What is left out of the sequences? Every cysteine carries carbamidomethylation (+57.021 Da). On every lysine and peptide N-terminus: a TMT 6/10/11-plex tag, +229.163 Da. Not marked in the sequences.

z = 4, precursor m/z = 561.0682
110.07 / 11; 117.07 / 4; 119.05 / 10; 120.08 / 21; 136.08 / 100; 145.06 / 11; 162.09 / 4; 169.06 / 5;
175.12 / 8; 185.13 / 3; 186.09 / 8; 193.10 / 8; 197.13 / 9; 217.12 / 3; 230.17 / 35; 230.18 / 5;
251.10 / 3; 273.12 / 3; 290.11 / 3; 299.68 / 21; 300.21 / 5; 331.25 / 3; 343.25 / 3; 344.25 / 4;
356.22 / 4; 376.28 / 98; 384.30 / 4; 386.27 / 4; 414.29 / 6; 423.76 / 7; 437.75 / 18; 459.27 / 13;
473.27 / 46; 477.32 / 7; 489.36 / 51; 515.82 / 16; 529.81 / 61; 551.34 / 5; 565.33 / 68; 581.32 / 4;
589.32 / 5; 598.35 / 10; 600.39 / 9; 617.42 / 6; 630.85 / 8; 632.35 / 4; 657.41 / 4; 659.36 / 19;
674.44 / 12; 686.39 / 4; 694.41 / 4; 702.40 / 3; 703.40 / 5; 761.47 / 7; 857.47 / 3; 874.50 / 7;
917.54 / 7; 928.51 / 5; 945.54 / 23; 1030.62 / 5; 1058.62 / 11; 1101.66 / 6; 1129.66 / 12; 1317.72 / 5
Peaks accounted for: {"imm Y": 136.08, "y_1+": 376.28, "b_8++": 565.33, "b_7++": 529.81, "y_2+": 489.36, "b_6++": 473.27, "intact tag": 230.17, "b_6+": 945.54, "b_3++": 299.68, "b_10++": 659.36, "b_5++": 437.75, "y_4+": 674.44, "b_8+": 1129.66, "internal SG": 145.06, "b_7+": 1058.62, "b_3+": 598.35, "y_3-NH3+": 600.39, "internal GQ": 186.09, "b_9++": 630.85, "y_5+": 761.47, "a_6+": 917.54, "b_5+": 874.50, "a_8+": 1101.66, "y_3+": 617.42, "a_7+": 1030.62, "b_10+": 1317.72, "internal SG-CO": 117.07, "b_1+": 386.27, "b_4++": 356.22, "b_3-NH3+": 581.32, "y_4-NH3+": 657.41, "b_4-NH3+": 694.41, "internal SGQ": 273.12, "internal AL": 185.13, "internal YS": 251.10, "b_5-NH3+": 857.47}
Top candidate: RPDLYALAMGYSGQLK
Estimated confidence: firm
Modified residues: only the fixed ones
Molecular formula: C96[13C]8H167N23[15N]2O27S
Error: +2.0 ppm
Intensity explained: 79%
Cleavages seen: 14 of 15
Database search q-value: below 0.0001
Source protein: THO complex subunit 2 (THOC2, Q8NI27)
Protein positions: 1159-1174
Taxon: Homo sapiens
Measured neutral mass: 2240.244 Da

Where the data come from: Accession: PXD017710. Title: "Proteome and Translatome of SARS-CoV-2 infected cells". Sample organism: Homo sapiens. Recorded for this sample: run type: fraction series; material: cells; fraction: 7. Digestion: trypsin. Instrument: Q Exactive HF, HCD.